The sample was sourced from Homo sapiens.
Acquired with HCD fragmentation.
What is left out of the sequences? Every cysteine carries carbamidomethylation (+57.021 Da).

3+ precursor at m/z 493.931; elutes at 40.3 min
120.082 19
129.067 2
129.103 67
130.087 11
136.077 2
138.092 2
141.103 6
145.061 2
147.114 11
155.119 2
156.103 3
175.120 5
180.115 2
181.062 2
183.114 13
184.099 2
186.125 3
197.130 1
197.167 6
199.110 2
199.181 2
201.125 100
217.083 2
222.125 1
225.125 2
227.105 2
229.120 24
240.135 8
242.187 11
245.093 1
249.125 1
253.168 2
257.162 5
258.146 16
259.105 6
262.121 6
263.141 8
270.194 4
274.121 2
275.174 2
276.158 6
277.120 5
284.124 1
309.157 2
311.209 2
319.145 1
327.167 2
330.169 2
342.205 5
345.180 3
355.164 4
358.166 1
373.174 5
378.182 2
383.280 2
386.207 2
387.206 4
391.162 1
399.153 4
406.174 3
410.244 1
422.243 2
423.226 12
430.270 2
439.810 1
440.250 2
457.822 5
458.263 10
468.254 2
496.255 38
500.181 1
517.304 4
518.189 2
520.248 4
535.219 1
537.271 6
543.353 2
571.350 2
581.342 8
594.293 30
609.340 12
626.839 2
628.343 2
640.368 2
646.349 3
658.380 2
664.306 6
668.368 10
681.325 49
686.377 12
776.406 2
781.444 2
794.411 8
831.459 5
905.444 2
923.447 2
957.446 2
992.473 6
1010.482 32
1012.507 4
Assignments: 201.125 -> a2, 129.103 -> y1-H2O, 681.325 -> y6, 1010.482 -> y9, 594.293 -> y5, 229.120 -> b2, 120.082 -> Imm-F, 258.146 -> y2-H2O, 686.377 -> b6, 423.226 -> y3, 130.087 -> y1-NH3, 242.187 -> internal LK, 147.114 -> y1, 668.368 -> b6-H2O, 458.263 -> internal LKSE, 794.411 -> y7, 537.271 -> y4, 259.105 -> internal SGN, 262.121 -> internal NF, 276.158 -> y2, 992.473 -> y9-H2O, 342.205 -> b3, 277.120 -> internal FE, 520.248 -> y4-NH3, 406.174 -> internal SGNF, 345.180 -> internal KSE, 923.447 -> y8, 145.061 -> internal SG, 330.169 -> internal SEL, 658.380 -> a6, 217.083 -> internal SE, 327.167 -> internal KSE-H2O, 776.406 -> y7-H2O, 905.444 -> y8-H2O, 781.444 -> b7-H2O, 249.125 -> internal FE-CO, 319.145 -> internal GNF, 391.162 -> internal NFE
Top hit: EVLKSELSGNFEK - firm
Chemical formula: C65H106N16O23
Calculated mass: 1478.7617 Da
Share of listed intensity explained: 68%
Observed mass: 1478.771 Da